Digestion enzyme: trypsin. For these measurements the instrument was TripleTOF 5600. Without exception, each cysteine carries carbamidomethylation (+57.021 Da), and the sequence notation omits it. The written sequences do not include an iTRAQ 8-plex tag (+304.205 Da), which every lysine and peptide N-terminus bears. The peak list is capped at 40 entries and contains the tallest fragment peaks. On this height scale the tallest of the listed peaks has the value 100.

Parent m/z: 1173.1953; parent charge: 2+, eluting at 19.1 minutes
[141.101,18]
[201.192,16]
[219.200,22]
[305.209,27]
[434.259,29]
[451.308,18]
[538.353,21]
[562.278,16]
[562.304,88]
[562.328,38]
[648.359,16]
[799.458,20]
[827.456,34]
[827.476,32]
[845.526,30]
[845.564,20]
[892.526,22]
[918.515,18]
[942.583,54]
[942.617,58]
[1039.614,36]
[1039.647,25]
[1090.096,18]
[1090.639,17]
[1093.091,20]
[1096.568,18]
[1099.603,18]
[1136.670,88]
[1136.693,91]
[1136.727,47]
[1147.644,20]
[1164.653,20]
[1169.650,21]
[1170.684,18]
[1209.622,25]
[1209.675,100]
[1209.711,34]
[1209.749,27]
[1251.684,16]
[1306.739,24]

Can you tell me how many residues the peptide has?
A total of 17 residues.

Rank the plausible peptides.
EQPPAPATLPPPPPLSK (confidence 99%)

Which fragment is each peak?
b9 (1209.675) | y8 (1136.693) | b2 (562.304) | y6 (942.583) | b5 (827.456) | y5 (845.526) | b1 (434.259) | cleaved tag (305.209) | y7 (1039.647) | b10 (1306.739) | y15^2 (892.526) | y2 (538.353) | p-NH3^2 (1164.653) | a5 (799.458)

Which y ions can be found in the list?
y2, y5, y6, y7, y8 and y15.